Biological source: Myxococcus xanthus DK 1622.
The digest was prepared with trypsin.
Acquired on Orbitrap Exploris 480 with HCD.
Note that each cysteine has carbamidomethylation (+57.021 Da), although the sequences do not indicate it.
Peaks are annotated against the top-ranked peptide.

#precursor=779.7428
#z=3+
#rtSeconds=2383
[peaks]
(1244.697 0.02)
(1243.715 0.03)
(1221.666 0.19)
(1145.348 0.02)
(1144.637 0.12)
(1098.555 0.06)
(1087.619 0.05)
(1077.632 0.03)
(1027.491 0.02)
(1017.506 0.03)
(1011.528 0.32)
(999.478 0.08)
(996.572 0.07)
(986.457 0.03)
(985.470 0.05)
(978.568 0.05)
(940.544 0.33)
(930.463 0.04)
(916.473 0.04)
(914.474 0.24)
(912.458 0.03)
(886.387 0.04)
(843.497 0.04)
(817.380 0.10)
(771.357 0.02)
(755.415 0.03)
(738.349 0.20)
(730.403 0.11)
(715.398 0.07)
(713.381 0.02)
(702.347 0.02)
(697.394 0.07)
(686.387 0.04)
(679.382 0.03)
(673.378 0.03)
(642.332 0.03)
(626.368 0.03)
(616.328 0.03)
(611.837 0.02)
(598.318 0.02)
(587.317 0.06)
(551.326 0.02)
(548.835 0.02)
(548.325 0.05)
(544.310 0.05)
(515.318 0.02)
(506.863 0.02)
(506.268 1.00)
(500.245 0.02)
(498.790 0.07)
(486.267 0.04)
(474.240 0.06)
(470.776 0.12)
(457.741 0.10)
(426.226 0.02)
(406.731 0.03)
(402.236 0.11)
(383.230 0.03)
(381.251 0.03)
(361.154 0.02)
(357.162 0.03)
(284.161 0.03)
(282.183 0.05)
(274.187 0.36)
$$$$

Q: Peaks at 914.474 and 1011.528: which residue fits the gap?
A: The step is 97.054; proline (P) has residue mass 97.053 and matches it.

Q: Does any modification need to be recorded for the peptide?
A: No.

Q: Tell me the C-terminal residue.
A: Residue: arginine (R).

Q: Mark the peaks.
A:
ion	m/z
y2 +VR	274.187
y4 +PD	486.267
y6 +VT	686.387
y8 +PM	914.474
y8^2	457.741
y9 +P	1011.528
y9^2	506.268
y11 +PL	1221.666
b4	474.240
b5 +I	587.317
b6 +D	702.347
b7 +D	817.380
b8 +I	930.463
b9 +S	1017.506
b3-18	357.162
b8-18	912.458
b9-18	999.478
b10-18	1098.555
SVP internal	284.161
TCV internal	361.154

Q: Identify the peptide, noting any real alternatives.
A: LTCVIDDISVPLPPMVTPDVR (prob. 0.99)
Apparently also in the isolation window: VLAGSSTVPIAVVGFPLGASLPSAK, 3+, precursor 780.12. Ions: y4 402.236, y5 515.318, b7 616.328, b8 715.398, y9 843.497, y10 940.544, b11 996.572, y11 1087.619, y12 1144.637